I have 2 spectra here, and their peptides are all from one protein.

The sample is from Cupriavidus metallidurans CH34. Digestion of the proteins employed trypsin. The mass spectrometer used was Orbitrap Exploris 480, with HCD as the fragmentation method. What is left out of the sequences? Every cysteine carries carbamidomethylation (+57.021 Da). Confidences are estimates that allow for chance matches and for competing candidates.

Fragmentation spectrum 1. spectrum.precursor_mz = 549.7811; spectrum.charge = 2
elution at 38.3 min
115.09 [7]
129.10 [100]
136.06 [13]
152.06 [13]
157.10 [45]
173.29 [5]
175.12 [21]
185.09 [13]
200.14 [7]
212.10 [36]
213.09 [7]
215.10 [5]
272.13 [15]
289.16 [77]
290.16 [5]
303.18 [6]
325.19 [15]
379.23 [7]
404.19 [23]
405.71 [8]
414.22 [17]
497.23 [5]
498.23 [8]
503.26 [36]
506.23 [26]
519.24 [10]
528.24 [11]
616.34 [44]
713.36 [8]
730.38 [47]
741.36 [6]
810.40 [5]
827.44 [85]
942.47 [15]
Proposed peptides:
#1 GVDPNLVDNR: confident
Peak assignments: {"a2": 129.10, "b2": 157.10, "y1": 175.12, "int DP-CO": 185.09, "int PN": 212.10, "int DP": 213.09, "int VD": 215.10, "y2": 289.16, "int PNL": 325.19, "y3": 404.19, "y7-NH3++": 405.71, "y7++": 414.22, "y4": 503.26, "y5": 616.34, "y6-NH3": 713.36, "y6": 730.38, "b8": 810.40, "y7": 827.44, "y8": 942.47}

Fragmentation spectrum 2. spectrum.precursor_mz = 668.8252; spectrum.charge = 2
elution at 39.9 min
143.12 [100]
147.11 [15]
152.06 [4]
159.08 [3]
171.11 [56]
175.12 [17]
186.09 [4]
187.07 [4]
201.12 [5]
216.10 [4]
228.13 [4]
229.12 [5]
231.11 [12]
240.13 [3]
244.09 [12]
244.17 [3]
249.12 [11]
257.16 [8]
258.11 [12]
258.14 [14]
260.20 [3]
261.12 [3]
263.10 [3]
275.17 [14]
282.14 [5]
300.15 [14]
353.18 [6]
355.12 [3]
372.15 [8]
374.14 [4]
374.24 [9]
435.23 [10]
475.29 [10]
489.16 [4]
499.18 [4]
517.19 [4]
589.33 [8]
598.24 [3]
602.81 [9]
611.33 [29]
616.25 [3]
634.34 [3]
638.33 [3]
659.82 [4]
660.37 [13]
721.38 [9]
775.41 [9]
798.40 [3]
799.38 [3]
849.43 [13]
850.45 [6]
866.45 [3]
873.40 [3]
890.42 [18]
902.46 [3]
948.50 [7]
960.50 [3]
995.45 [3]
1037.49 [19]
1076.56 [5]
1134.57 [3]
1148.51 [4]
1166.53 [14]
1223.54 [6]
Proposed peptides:
#1 AVEFDDANTVQK: confident
Peak assignments: {"a2": 143.12, "y1": 147.11, "int DA-CO": 159.08, "b2": 171.11, "int AN": 186.09, "int DA": 187.07, "int TV": 201.12, "int NT": 216.10, "int VQ": 228.13, "int VE": 229.12, "y2-H2O": 257.16, "y2-NH3": 258.14, "int FD": 263.10, "y2": 275.17, "b3-H2O": 282.14, "b3": 300.15, "y3": 374.24, "y4": 475.29, "y5": 589.33, "y6": 660.37, "y8-NH3": 873.40, "y8": 890.42, "y9": 1037.49, "y10-H2O": 1148.51, "y10": 1166.53}

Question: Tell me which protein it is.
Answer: Ankyrin repeat protein (ANK) (arp3, Q1LMC3).

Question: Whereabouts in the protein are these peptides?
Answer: AVEFDDANTVQK (21-32), GVDPNLVDNR (37-46).

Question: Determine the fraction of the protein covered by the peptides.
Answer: 10% (22 of 226 residues).